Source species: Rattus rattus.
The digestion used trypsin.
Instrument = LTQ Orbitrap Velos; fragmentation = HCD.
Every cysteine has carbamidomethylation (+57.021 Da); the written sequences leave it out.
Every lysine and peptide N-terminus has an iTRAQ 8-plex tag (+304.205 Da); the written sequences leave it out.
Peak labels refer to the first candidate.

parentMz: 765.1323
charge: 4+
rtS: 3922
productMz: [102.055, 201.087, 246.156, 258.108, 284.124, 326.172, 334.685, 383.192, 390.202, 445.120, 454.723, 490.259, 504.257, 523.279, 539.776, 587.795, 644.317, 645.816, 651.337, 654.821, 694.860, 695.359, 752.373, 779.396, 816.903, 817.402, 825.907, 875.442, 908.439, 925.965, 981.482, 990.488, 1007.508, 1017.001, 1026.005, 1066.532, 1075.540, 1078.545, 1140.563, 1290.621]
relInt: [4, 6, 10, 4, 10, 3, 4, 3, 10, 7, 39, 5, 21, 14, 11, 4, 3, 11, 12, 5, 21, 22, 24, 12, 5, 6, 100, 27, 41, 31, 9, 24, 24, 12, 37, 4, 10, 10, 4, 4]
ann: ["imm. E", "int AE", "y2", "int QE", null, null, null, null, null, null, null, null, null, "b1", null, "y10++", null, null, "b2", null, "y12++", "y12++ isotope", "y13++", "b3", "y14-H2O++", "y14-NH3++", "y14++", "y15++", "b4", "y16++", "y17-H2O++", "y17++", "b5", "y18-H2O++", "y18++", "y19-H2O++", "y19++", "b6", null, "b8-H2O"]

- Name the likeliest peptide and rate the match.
  W[Dioxidation]QQEVAETVFDTINAETDRLEAR
How sure: 90%
Runners-up: -

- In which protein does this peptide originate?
  Beta-adrenergic receptor kinase 1 (Grk2, P26817, Rattus norvegicus), residues 517 to 539.

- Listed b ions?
  b1, b2, b3, b4, b5 and b6.